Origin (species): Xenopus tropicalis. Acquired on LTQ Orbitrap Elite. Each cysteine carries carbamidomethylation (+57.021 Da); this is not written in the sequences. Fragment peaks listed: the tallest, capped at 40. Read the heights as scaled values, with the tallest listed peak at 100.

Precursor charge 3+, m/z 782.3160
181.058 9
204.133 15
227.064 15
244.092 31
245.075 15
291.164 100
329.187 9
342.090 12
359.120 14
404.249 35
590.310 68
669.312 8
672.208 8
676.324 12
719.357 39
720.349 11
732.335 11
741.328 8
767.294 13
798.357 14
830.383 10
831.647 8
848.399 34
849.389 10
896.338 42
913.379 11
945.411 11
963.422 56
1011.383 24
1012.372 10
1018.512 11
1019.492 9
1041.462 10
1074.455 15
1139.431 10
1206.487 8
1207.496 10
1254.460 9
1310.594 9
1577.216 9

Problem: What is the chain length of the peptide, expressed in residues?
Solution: It contains 20 residues.

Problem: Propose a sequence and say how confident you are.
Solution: KLNS[Phospho]DEEDQDQDEEGEISGK
P(correct): 0.99
Lower-ranked matches: none found

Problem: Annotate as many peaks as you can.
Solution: 204.13 [y2], 227.06 [DE-H2O internal], 244.09 [DQ internal], 245.08 [DE internal], 291.16 [y3], 359.12 [DQD internal], 404.25 [y4], 590.31 [y6], 669.31 [b6-H3PO4], 719.36 [y7], 720.35 [y7 M+1], 767.29 [b6], 798.36 [b7-H3PO4], 830.38 [y8-H2O], 848.40 [y8], 849.39 [y8 M+1], 896.34 [b7], 913.38 [b8-H3PO4], 945.41 [y9-H2O], 963.42 [y9], 1011.38 [b8], 1012.37 [b8 M+1], 1041.46 [b9-H3PO4], 1074.46 [y10-NH3], 1139.43 [b9], 1206.49 [y11], 1207.50 [y11 M+1], 1254.46 [b10]

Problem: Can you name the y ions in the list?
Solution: y2, y3, y4, y6, y7, y8, y9 and y11.

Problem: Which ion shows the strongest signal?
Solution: At m/z 291.164: y3, corresponding to the last 3 residues (SGK), charge 1+.